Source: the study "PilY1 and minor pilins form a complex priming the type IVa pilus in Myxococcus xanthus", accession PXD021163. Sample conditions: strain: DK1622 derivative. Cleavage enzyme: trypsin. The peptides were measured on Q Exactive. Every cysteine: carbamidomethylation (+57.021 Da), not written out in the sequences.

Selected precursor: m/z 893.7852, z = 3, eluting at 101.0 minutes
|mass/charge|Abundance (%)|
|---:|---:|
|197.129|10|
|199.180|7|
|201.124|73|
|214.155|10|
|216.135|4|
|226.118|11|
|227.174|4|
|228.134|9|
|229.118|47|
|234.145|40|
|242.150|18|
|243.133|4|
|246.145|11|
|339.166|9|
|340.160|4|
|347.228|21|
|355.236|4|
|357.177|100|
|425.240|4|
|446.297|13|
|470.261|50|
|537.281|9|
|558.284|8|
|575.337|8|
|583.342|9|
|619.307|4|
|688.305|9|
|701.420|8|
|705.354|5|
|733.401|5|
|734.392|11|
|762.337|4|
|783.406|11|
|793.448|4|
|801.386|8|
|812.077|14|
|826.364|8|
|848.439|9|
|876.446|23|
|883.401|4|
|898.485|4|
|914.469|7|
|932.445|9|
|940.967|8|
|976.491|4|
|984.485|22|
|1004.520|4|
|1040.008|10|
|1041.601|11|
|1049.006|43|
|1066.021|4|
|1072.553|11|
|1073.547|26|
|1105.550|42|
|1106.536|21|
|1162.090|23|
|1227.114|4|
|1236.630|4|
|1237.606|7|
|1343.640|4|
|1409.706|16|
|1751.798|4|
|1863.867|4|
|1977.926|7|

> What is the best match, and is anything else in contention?
1) DLQLIESEWRPGGGNFSFAEVISK | confident

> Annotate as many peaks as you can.
199.180 (int LI-CO), 201.124 (a2), 214.155 (int LQ-CO), 216.135 (y2-H2O), 227.174 (int LI), 229.118 (b2), 234.145 (y2), 242.150 (int LQ), 243.133 (int IE), 339.166 (b3-H2O), 347.228 (y3), 355.236 (int LQL), 357.177 (b3), 446.297 (y4), 470.261 (b4), 575.337 (y5), 583.342 (b5), 705.354 (y14^2), 783.406 (y15^2), 793.448 (y7), 876.446 (y16^2), 940.967 (y17^2), 984.485 (y18^2), 1040.008 (y19-H2O^2), 1049.006 (y19^2), 1105.550 (y20^2), 1162.090 (y21^2), 1409.706 (y14)

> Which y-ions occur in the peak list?
y2, y3, y4, y5, y7, y14, y15, y16, y17, y18, y19, y20 and y21.